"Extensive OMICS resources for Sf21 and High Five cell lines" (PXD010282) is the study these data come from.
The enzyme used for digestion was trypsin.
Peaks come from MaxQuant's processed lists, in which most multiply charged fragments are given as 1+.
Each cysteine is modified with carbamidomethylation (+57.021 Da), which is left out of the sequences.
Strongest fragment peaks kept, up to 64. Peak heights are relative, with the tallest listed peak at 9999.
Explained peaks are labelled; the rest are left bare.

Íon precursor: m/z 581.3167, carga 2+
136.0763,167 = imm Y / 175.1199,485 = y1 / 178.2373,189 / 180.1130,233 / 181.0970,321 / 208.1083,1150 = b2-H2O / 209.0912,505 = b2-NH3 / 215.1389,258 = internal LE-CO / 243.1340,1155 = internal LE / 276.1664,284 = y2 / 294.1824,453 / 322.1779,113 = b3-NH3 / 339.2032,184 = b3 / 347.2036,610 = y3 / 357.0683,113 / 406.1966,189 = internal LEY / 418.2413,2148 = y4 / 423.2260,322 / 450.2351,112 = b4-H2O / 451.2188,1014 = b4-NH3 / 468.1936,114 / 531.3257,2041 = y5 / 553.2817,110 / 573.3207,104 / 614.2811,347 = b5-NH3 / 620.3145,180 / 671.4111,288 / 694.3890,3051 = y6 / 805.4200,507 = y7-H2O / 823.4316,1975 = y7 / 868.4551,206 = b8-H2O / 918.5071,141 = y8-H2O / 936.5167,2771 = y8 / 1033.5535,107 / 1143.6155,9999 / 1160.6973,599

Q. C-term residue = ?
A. R (arginine).

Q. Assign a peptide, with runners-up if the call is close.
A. QPLEYIAATR
Assignment confidence: 99%
Other candidates: nothing close